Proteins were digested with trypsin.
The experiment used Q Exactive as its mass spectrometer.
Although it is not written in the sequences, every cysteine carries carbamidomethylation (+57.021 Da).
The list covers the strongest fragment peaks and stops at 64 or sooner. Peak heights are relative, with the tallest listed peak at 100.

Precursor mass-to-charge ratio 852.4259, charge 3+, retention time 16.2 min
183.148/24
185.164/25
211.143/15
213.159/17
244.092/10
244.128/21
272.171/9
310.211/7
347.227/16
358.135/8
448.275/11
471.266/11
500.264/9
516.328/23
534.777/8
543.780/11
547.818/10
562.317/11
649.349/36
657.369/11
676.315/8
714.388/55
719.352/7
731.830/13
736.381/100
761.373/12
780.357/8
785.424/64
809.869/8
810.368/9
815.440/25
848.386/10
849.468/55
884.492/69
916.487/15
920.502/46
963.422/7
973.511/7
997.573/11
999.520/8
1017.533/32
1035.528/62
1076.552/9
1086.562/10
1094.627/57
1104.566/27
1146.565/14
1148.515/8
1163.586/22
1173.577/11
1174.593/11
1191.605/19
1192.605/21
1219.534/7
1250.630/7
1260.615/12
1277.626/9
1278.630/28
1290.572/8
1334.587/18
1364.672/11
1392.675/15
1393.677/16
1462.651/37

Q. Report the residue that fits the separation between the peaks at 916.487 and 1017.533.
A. Observed difference: 101.046. Matching residue: threonine (T). Residue mass: 101.048.

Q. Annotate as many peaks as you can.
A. 185.164 a_2, 213.159 b_2, 244.092 internal QD, 347.227 y_3, 358.135 internal NQD, 448.275 y_4, 500.264 b_9-H2O++, 516.328 b_4, 543.780 b_10-H2O++, 562.317 y_5, 649.349 y_6, 719.352 y_7-NH3, 736.381 y_7, 809.869 b_15-NH3++, 810.368 b_15-NH3++ isotope, 815.440 b_7, 849.468 y_8, 916.487 b_8, 920.502 y_9, 963.422 y_19-NH3++, 999.520 b_9-H2O, 1017.533 b_9, 1035.528 y_10, 1086.562 b_10-H2O, 1104.566 b_10, 1146.565 y_11-NH3, 1163.586 y_11, 1173.577 b_11-H2O, 1191.605 b_11, 1192.605 b_11 isotope, 1250.630 a_12, 1260.615 b_12-H2O, 1277.626 y_12, 1278.630 b_12, 1364.672 y_13, 1392.675 b_13, 1393.677 b_13 isotope

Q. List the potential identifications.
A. VLFRPSDTTSSSNQDALSSNTSLK
Match confidence: 99%
Also possible: -

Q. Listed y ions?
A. y3, y4, y5, y6, y7, y8, y9, y10, y11, y12 and y13.

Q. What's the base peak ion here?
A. m/z 736.381: y_7, the last 7 residues (SSNTSLK), charge 1+.

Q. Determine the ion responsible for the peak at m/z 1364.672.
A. m/z 1364.672 is y_13: the last 13 residues (SNQDALSSNTSLK), charge 1+.

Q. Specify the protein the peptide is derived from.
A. Membrane magnesium transporter 1 (MMGT1, A0A8C0NLN3), residues 360 to 383.